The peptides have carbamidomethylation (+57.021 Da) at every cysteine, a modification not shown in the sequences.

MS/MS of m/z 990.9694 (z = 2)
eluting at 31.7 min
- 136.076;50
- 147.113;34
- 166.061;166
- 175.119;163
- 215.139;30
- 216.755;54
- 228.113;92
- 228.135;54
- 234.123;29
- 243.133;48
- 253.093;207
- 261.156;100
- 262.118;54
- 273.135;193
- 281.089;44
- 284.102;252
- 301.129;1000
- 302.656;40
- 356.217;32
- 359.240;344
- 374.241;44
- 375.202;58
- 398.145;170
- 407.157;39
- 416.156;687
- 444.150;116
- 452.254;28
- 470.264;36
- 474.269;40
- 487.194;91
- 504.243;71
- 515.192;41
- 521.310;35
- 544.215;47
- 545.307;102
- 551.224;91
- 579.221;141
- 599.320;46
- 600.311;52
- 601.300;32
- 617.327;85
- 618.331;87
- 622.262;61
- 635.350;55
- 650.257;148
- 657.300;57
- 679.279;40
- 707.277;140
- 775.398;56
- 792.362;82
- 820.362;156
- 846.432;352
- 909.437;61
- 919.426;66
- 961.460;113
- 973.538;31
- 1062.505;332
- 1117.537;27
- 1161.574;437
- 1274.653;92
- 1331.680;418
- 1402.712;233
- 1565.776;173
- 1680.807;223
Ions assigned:
- 175.119: y_1 +R
- 359.240: y_3 +AI
- 474.269: y_4 +D
- 545.307: y_5 +A
- 775.398: y_7 +TE
- 846.432: y_8 +A
- 961.460: y_9 +D
- 1062.505: y_10 +T
- 1161.574: y_11 +V
- 1274.653: y_12 +I
- 1331.680: y_13 +G
- 1402.712: y_14 +A
- 1565.776: y_15 +Y
- 1680.807: y_16 +D
- 909.437: y_17^2 +H
- 301.129: b_2 +YH
- 416.156: b_3 +D
- 579.221: b_4 +Y
- 650.257: b_5 +A
- 707.277: b_6 +G
- 820.362: b_7 +I
- 919.426: b_8 +V
- 398.145: b_3-18
- 273.135: a_2
- 551.224: a_4
- 622.262: a_5
- 679.279: a_6
- 792.362: a_7
- 253.093: int HD
- 407.157: int DYAG
- 487.194: int HDYA
- 136.076: Y immonium
Top candidate: YHDYAGIVTDATEADAIR
Chance of being right: 99%
Modifications: none; Precursor mass error: +0.9 ppm; Explained intensity: 77%; Bond coverage: 15 of 17; Protein's organism: Echinococcus multilocularis; Measured neutral mass: 1979.924 Da; Order not shown by the fragments: T12-E13, A16-I17

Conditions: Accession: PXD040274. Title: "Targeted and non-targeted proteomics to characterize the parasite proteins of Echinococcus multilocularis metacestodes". The biological source of the sample is Echinococcus multilocularis. Sample conditions: material: metacestode vesicle tissue; method: nanoLC C18, Q Exactive, data-dependent label-free. Enzymatic digestion was performed using trypsin. The technique used to fragment the peptides was HCD.